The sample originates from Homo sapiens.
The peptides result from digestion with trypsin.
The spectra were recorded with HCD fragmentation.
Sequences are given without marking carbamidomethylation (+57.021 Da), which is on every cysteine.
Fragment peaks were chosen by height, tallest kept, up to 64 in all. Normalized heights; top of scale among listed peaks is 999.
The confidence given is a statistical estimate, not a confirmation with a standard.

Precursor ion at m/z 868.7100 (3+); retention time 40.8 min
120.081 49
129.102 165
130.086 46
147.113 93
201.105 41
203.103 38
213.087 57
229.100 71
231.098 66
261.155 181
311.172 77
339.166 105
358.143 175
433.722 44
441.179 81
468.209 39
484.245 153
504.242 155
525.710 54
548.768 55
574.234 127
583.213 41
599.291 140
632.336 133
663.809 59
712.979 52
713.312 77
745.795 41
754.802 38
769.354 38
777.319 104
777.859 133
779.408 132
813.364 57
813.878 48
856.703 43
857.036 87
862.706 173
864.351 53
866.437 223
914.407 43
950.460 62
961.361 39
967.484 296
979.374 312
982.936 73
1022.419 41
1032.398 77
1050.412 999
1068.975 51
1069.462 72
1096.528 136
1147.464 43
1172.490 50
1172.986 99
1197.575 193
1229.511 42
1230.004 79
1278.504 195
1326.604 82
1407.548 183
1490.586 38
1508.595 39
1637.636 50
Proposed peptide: (pyro)-QNLEGDHSDAPMETETSFKNENK
Conf.: secure
Modifications: cyclisation to pyroglutamate on the N-terminus
Molecular formula: C107H162N30O44S
Precursor error: -0.0 ppm
Intensity explained: 89%
Bond coverage: 18 of 22
From protein: Heat shock 70 kDa protein 4L (HSPA4L, O95757)
Location: 501-523
Protein's organism: Homo sapiens
Neutral mass: 2603.108 Da
Order not fixed by the main ion series: Q1-L3, G5-D6, N20-E21
Peak labels:
| m/z | ion |
|---|---|
| 1050.412 | b10 |
| 979.374 | b9 |
| 967.484 | y8 |
| 866.437 | y7 |
| 1278.504 | b12 |
| 1197.575 | y10 |
| 1407.548 | b13 |
| 261.155 | y2 |
| 358.143 | internal-PME |
| 862.706 | precursor-H2O(3+) |
| 129.102 | y1-H2O |
| 504.242 | y4 |
| 484.245 | y8(2+) |
| 599.291 | y10(2+) |
| 1096.528 | y9 |
| 777.859 | y13(2+) |
| 632.336 | y5 |
| 779.408 | y6 |
| 574.234 | b11(2+) |
| 339.166 | b3 |
| 777.319 | b7 |
| 1172.986 | b21(2+) 13C |
| 147.113 | y1 |
| 1230.004 | b22(2+) 13C |
| 311.172 | a3 |
| 1032.398 | b10-H2O |
| 982.936 | y17(2+) |
| 229.100 | internal-PM |
| 231.098 | internal-ET |
| 950.460 | y8-NH3 |
| 663.809 | y11(2+) |
| 213.087 | internal-ET-H2O |
| 548.768 | y9(2+) |
| 525.710 | b10(2+) |
| 864.351 | b8 |
| 1637.636 | b15 |
| 1172.490 | b21(2+) |
| 120.081 | F immonium |
| 130.086 | y1-NH3 |
| 433.722 | y7(2+) |
| 914.407 | y16(2+) |
| 1147.464 | b11 |
| 1229.511 | b22(2+) |
| 1022.419 | a10 |
| 201.105 | internal-PM-CO |
| 745.795 | b14-H2O(2+) |
| 961.361 | b9-H2O |
| 468.209 | b4 |
| 1508.595 | b14 |
| 203.103 | internal-ET-CO |
| 754.802 | b14(2+) |
| 1490.586 | b14-H2O |